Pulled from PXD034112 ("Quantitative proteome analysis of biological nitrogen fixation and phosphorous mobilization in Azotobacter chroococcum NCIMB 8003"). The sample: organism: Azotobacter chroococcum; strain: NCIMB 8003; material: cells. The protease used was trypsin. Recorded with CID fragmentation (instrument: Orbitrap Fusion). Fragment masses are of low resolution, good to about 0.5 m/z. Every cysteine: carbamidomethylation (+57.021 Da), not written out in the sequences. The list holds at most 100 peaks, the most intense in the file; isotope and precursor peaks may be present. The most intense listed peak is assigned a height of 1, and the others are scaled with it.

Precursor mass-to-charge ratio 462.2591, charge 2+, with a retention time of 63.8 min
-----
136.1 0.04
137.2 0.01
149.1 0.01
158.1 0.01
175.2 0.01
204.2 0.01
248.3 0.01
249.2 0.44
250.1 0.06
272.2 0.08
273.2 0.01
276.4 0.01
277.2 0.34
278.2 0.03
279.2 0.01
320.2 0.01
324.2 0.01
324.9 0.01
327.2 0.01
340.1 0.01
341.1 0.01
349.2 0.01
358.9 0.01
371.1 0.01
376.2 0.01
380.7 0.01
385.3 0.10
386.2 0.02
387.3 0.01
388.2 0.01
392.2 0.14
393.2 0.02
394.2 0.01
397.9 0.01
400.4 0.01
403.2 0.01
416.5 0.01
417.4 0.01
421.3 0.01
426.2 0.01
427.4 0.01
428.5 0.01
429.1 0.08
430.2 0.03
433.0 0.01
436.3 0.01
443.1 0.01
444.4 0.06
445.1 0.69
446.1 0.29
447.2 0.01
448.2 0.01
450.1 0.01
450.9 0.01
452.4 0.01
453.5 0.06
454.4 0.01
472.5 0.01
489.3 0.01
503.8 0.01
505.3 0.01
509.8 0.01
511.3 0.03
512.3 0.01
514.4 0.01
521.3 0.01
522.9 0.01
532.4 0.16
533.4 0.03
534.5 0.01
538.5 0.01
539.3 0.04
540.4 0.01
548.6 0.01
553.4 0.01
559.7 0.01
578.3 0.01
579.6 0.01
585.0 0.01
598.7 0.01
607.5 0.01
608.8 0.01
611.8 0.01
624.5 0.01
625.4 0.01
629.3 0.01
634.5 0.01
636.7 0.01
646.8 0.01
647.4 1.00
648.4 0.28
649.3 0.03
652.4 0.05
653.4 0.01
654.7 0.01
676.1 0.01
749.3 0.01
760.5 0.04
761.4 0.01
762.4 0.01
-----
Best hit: YLDFLPR (secure, 99%)
Mods: none
Chemical formula: C45H66N10O11
Theoretical neutral mass: 922.4913 Da
Share of listed intensity explained: 64%
Cleavages seen: 5 of 6
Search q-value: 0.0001
Measured neutral mass: 922.504 Da
Fragment assignments:
y2: 272.2
y3: 385.3
y4: 532.4
y5: 647.4
y6: 760.5
b2: 277.2
b3: 392.2
b4: 539.3
b5: 652.4
a2: 249.2
a4: 511.3
precursor-18^2: 453.5
y3 iso1: 386.2
b3 iso1: 393.2
y4 iso1: 533.4
b4 iso1: 540.4
y5 iso1: 648.4
b5 iso1: 653.4
y6 iso1: 761.4